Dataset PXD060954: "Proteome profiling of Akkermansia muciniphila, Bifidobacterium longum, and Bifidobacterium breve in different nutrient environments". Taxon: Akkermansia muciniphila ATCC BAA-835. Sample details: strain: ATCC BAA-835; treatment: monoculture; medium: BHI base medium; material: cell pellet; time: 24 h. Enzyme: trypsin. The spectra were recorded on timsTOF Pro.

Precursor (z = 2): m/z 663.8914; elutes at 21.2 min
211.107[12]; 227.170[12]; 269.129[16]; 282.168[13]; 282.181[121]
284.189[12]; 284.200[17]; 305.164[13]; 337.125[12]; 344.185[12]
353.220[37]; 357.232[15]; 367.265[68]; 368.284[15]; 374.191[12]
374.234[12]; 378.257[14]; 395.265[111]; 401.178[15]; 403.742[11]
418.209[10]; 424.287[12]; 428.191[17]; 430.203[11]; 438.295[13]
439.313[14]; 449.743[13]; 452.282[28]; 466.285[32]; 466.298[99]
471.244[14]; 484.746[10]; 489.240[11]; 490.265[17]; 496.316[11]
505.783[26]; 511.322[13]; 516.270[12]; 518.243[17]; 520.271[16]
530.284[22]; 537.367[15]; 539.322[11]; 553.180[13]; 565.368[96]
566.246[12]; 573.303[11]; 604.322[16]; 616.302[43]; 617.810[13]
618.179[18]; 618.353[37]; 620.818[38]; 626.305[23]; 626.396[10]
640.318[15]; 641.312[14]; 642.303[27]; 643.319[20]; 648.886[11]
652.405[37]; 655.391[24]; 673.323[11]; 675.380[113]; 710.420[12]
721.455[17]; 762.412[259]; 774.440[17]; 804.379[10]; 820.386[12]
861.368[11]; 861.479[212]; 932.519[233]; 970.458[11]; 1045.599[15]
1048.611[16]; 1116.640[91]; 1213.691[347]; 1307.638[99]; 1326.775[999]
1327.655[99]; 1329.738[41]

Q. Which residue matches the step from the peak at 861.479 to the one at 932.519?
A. Subtraction gives 71.040, which matches the residue mass of alanine (A) (71.037).

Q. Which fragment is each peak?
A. 374.234 [y4]; 618.353 [y6]; 675.380 [y7]; 762.412 [y8]; 861.479 [y9]; 932.519 [y10]; 1045.599 [y11]; 1116.640 [y12]; 1213.691 [y13]; 282.181 [b3]; 395.265 [b4]; 466.298 [b5]; 565.368 [b6]; 652.405 [b7]; 1326.775 [precursor]; 353.220 [internal PAIA]; 452.282 [internal PAIAV]

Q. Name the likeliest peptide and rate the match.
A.
#1 LPAIAVSGPFGAVK - near certain

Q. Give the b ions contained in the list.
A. b3, b4, b5, b6 and b7.

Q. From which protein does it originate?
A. Peptidase S15 (Amuc_1801, B2UN08), residues 85 to 98.